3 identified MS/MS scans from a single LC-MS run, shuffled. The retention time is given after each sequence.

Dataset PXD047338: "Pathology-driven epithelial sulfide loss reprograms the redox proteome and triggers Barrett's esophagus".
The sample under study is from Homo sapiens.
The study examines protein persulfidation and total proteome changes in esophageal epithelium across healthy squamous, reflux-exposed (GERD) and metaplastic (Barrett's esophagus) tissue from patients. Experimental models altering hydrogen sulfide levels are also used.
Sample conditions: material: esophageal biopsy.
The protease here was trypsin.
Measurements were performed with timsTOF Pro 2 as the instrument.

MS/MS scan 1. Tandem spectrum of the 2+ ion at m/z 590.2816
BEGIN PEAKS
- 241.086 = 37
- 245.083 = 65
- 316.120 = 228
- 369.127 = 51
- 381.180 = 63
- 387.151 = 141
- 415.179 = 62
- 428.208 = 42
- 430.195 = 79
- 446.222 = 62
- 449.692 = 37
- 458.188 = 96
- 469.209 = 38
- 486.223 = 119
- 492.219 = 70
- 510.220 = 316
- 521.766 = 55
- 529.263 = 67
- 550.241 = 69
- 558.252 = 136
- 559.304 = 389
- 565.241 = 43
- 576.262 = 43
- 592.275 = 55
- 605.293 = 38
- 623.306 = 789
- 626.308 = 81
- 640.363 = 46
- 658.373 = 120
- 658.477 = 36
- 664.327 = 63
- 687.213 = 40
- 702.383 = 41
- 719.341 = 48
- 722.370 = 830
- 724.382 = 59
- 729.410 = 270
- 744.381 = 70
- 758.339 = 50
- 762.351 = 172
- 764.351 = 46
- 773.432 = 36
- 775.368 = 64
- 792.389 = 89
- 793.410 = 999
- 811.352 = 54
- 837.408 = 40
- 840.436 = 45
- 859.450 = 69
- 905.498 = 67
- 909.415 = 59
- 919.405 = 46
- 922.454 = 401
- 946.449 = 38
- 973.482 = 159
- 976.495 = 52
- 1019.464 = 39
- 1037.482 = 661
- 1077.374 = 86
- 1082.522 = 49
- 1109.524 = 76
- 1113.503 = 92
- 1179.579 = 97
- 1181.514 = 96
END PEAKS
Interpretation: AADEAVIEM[Oxidation]SK, 99%
Assignments:
m/z 793.410: y7
m/z 722.370: y6
m/z 623.306: y5
m/z 1037.482: y9
m/z 922.454: y8
m/z 559.304: y5-CH4SO
m/z 510.220: y4
m/z 729.410: y7-CH4SO
m/z 973.482: y9-CH4SO
m/z 387.151: b4
m/z 658.373: y6-CH4SO
m/z 458.188: b5
m/z 430.195: a5
m/z 381.180: y3
m/z 415.179: int. DEAV
m/z 446.222: y4-CH4SO
m/z 1019.464: y9-H2O
m/z 605.293: y5-H2O
Retention time: 25.5 min

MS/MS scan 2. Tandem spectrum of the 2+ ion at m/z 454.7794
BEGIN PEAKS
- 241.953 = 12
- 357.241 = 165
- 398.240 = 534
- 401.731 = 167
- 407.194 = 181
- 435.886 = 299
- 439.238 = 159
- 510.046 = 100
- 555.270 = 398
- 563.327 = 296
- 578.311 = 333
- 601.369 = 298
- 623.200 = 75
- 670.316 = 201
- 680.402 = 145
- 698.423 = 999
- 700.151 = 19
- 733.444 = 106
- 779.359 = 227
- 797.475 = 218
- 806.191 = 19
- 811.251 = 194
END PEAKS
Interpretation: LPPGTPKAK, 99%
Assignments:
m/z 698.423: y7
m/z 398.240: y8^2+
m/z 601.369: y6
m/z 563.327: b6
m/z 680.402: y7-H2O
Retention time: 73.5 min

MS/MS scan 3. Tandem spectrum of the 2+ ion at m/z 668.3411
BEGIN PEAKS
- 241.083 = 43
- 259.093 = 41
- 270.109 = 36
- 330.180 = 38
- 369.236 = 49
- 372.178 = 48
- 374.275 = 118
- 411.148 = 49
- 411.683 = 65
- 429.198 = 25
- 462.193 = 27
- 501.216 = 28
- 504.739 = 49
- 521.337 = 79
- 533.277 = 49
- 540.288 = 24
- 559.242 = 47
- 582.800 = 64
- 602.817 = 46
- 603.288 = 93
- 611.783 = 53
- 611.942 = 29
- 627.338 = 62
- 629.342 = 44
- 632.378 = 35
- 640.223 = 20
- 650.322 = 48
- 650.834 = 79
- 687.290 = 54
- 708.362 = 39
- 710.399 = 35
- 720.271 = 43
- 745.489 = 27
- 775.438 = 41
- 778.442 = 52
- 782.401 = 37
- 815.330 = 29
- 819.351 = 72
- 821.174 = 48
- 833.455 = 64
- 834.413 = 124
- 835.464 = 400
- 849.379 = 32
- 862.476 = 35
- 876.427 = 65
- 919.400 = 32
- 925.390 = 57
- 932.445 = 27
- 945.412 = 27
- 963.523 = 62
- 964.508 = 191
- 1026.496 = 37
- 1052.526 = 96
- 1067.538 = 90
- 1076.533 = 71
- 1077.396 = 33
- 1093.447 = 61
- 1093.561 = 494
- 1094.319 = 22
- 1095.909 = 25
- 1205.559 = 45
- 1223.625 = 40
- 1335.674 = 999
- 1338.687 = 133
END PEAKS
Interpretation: LEEEGEQFVKK, 99%
Assignments:
m/z 1335.674: precursor
m/z 1093.561: y9
m/z 835.464: y7
m/z 964.508: y8
m/z 374.275: y3
m/z 603.288: y10-NH3^2+
m/z 521.337: y4
m/z 1076.533: y9-NH3
m/z 687.290: b6
m/z 778.442: y6
m/z 372.178: b3
m/z 1205.559: y10-NH3
m/z 632.378: y5-NH3
m/z 815.330: b7
m/z 501.216: b4
m/z 462.193: int. GEQF
Retention time: 30.9 min